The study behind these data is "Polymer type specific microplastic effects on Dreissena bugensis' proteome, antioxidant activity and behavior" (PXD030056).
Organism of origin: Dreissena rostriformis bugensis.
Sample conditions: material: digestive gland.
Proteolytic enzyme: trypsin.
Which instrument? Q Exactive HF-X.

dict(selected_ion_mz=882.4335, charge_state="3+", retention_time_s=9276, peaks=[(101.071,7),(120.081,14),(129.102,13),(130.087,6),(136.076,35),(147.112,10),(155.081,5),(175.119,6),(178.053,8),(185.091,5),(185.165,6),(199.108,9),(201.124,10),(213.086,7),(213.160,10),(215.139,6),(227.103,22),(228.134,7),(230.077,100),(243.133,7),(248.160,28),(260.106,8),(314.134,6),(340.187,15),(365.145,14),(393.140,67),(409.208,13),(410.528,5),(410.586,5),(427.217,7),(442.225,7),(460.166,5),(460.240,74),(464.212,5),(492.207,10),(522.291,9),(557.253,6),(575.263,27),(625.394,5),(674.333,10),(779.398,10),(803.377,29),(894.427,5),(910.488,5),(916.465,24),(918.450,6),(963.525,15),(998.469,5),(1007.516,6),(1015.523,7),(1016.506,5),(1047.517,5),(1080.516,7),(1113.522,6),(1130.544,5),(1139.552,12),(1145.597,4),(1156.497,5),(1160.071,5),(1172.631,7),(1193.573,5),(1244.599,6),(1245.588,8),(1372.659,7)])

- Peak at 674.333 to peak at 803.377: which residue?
  The two peaks differ by 129.044; this matches glutamate (E), residue mass 129.043.

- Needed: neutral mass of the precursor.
  That works out to 2644.279 Da: (m/z − 1.00728) × 3.

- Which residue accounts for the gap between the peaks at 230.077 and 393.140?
  The step is 163.063; tyrosine (Y) has residue mass 163.063 and matches it.

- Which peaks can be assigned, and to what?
    147.112 y1 +K
  248.160 y2 +T
  460.240 y4 +PD
  575.263 y5 +D
  674.333 y6 +V
  803.377 y7 +E
  916.465 y8 +I
  1015.523 y9 +V
  1130.544 y10 +D
  1244.599 y11 +N
  1372.659 y12 +Q
  230.077 b2 +DN
  393.140 b3 +Y
  492.207 b4 +V
  129.102 y1-H2O
  130.087 y1-NH3
  442.225 y4-H2O
  557.253 y5-H2O
  1113.522 y10-NH3
  365.145 a3
  464.212 a4
  185.091 int(DP-CO)
  185.165 int(VI-CO)
  199.108 int(PE-CO)
  201.124 int(IS)
  213.086 int(DP)
  213.160 int(VI)
  215.139 int(EI-CO)
  227.103 int(PE)
  243.133 int(EI)
  314.134 int(PDT)
  340.187 int(PEI)
  427.217 int(PEIS)
  101.071 immonium Q
  136.076 immonium Y

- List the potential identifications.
  DNYVPEISLLEQNDVIEVDPDTK (99%)

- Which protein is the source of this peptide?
  Small ribosomal subunit protein eS17 (DPMN_113043, A0A9D4QQB1, Dreissena polymorpha), residues 82 to 104.